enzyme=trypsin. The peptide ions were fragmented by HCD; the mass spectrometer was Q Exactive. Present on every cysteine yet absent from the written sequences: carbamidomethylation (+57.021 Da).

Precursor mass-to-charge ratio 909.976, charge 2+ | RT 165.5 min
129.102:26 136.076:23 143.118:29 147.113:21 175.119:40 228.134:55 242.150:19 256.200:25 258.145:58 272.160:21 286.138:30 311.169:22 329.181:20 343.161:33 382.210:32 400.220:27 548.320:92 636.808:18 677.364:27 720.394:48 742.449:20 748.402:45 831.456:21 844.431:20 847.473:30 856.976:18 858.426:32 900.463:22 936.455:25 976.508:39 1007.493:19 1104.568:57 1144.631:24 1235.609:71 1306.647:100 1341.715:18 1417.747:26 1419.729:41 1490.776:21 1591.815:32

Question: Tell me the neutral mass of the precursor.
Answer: 1817.937 Da, found by subtracting 1.00728 from the m/z and multiplying the difference by 2.

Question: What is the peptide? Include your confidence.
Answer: VQTAIAMQEVAEPYIR
ID confidence: very high, 99%

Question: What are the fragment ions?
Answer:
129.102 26 none
136.076 23 Imm-Y
143.118 29 none
147.113 21 none
175.119 40 y1
228.134 55 b2
242.150 19 none
256.200 25 none
258.145 58 none
272.160 21 none
286.138 30 none
311.169 22 b3-H2O
329.181 20 b3
343.161 33 none
382.210 32 b4-H2O
400.220 27 b4
548.320 92 y4
636.808 18 none
677.364 27 y5
720.394 48 none
742.449 20 none
748.402 45 y6
831.456 21 none
844.431 20 none
847.473 30 y7
856.976 18 none
858.426 32 none
900.463 22 none
936.455 25 none
976.508 39 y8
1007.493 19 none
1104.568 57 y9
1144.631 24 none
1235.609 71 y10
1306.647 100 y11
1341.715 18 none
1417.747 26 none
1419.729 41 y12
1490.776 21 y13
1591.815 32 y14

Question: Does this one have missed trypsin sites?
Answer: Count: 0.

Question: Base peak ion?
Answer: m/z 1306.647 is due to y11, that is, the last 11 residues (AMQEVAEPYIR), charge 1+.